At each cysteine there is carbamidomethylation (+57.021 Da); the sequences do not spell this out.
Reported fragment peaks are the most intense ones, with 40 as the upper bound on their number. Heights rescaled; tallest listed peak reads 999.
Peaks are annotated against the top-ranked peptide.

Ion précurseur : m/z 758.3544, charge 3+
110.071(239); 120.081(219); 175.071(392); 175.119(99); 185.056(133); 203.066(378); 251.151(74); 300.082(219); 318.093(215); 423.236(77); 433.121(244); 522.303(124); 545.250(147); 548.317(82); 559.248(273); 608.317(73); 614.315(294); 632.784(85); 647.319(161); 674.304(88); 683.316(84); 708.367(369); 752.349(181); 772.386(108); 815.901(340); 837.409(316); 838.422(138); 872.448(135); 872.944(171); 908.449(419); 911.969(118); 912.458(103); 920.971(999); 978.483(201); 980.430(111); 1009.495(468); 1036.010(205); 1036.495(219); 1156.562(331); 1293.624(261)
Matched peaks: 920.97 y16^2+; 1009.50 y9; 908.45 y8; 175.07 a2; 203.07 b2; 708.37 y6; 815.90 y14^2+; 1156.56 y10; 837.41 y7; 559.25 b10^2+; 1293.62 y11; 433.12 b4; 110.07 H immonium; 300.08 b3-H2O; 120.08 F immonium; 318.09 b3; 978.48 y17^2+; 752.35 p-H2O^3+; 872.94 y15^2+ isotope; 647.32 y11^2+; 872.45 y15^2+; 185.06 b2-H2O; 522.30 y4; 911.97 y16-H2O^2+; 980.43 b9; 772.39 y13^2+; 912.46 y16-NH3^2+; 175.12 y1; 674.30 b12-H2O^2+; 632.78 b11^2+; 548.32 int(PLSHI); 423.24 y3; 251.15 int(HI)
Peptide: DSDDPLSHIHFTAEGEVTFR
Assignment confidence: 99%
Other possibilities: none in contention
Modified residues: none; Molecular formula: C99H145N27O35; Explained intensity: 87%; Cleavages seen: 15 of 19; Precursor neutral mass: 2272.041 Da; Residues whose order the peaks leave open: D1-S2, H8-I9, G15-E16, T18-F19

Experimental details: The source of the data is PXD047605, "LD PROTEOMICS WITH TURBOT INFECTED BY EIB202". This one is from Scophthalmus maximus. Conditions of this sample: material: liver lipid droplets; time: 48 hours post-injection; treatment: PBS injection (control). Digest: trypsin. Fragmentation: HCD; instrument: Q Exactive HF.